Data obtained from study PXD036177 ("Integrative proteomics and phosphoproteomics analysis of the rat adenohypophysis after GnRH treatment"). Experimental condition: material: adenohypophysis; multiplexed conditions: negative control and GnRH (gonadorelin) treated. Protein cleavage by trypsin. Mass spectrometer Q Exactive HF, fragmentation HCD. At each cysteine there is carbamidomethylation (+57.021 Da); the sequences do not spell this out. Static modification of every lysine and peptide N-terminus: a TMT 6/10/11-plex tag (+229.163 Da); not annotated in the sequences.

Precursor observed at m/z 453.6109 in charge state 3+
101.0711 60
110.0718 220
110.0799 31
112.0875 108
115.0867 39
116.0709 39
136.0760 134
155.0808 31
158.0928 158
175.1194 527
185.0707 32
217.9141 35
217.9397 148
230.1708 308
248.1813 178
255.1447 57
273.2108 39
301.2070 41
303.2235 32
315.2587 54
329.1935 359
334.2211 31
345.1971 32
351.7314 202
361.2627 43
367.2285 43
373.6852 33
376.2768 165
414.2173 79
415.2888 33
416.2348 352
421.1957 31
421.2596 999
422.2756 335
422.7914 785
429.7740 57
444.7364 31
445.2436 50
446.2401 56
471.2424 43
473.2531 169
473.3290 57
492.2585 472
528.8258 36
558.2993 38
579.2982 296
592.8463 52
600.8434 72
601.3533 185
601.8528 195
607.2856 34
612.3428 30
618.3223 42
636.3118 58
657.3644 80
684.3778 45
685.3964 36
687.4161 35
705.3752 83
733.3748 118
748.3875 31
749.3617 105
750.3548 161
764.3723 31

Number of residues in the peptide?
The peptide is 8 residues long.

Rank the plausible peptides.
KDVGPTQR (98%)

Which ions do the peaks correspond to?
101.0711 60 immonium Q
110.0718 220 ?
110.0799 31 ?
112.0875 108 immonium R-NH3
115.0867 39 ?
116.0709 39 ?
136.0760 134 ?
155.0808 31 ?
158.0928 158 y1-NH3
175.1194 527 y1
185.0707 32 ?
217.9141 35 ?
217.9397 148 ?
230.1708 308 intact tag
248.1813 178 ?
255.1447 57 ?
273.2108 39 ?
301.2070 41 ?
303.2235 32 ?
315.2587 54 ?
329.1935 359 y6++
334.2211 31 ?
345.1971 32 ?
351.7314 202 b2++
361.2627 43 ?
367.2285 43 ?
373.6852 33 ?
376.2768 165 ?
414.2173 79 ?
415.2888 33 ?
416.2348 352 ?
421.1957 31 ?
421.2596 999 b4-NH3++
422.2756 335 ?
422.7914 785 ?
429.7740 57 b4++
444.7364 31 ?
445.2436 50 ?
446.2401 56 ?
471.2424 43 ?
473.2531 169 ?
473.3290 57 ?
492.2585 472 ?
528.8258 36 b6++
558.2993 38 y5
579.2982 296 ?
592.8463 52 b7++
600.8434 72 ?
601.3533 185 ?
601.8528 195 ?
607.2856 34 ?
612.3428 30 ?
618.3223 42 ?
636.3118 58 ?
657.3644 80 y6
684.3778 45 ?
685.3964 36 ?
687.4161 35 ?
705.3752 83 ?
733.3748 118 ?
748.3875 31 ?
749.3617 105 ?
750.3548 161 ?
764.3723 31 ?

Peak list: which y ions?
y1, y5 and y6.